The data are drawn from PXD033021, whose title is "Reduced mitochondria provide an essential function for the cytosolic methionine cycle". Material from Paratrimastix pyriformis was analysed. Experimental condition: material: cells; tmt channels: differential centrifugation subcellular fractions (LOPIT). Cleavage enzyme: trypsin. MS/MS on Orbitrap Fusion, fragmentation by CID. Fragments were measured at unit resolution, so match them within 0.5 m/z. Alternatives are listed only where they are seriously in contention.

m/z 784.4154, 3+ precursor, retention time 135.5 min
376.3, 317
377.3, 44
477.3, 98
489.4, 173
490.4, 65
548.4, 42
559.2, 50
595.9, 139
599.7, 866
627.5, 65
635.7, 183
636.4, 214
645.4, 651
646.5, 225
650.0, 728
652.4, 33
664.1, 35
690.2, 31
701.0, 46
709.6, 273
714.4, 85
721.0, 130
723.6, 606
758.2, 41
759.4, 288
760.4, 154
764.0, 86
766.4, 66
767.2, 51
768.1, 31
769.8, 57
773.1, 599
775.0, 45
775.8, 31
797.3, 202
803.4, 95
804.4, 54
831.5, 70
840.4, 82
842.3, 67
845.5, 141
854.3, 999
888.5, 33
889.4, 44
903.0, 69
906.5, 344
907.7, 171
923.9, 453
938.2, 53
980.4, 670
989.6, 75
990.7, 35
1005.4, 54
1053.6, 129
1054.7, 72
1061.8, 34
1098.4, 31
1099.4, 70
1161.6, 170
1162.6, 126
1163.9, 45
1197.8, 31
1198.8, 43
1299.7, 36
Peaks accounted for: y1+ +K(tmt) (376.3); y2+ +T (477.3); y3+ +A (548.4); y4+ +P (645.4); y5+ +N (759.4); y6+ +F (906.5); y7+ +F (1053.6); y8++ +H (595.9); y11++ +WGD (775.0); y12++ +L (831.5); b3+ +(tmt)-LSE (559.2); b5+ +ML (803.4); b6+ +W (989.6); b8+ +GD (1161.6); b9++ +H (650.0); b10++ +F (723.6); b11++ +F (797.3); b12++ +N (854.3); b14++ +PA (938.2); y4-H2O+ (627.5); b10-H2O++ (714.4); y1+ iso1 (377.3); y4+ iso1 (646.5); y5+ iso1 (760.4); b5+ iso1 (804.4); y6+ iso1 (907.7); b6+ iso1 (990.7); y7+ iso1 (1054.7); b8+ iso1 (1162.6)
Candidates: {"(tmt)-LSEMLWGDHFFNPATK(tmt)": 0.99}
Elemental formula: C104[13C]8H165N23[15N]2O28S | Precursor mass error: +2.5 ppm | Bonds covered: 12 of 15 | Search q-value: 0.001 | Observed mass: 2350.224 Da | Order not fixed by the main ion series: L1-E3, G7-D8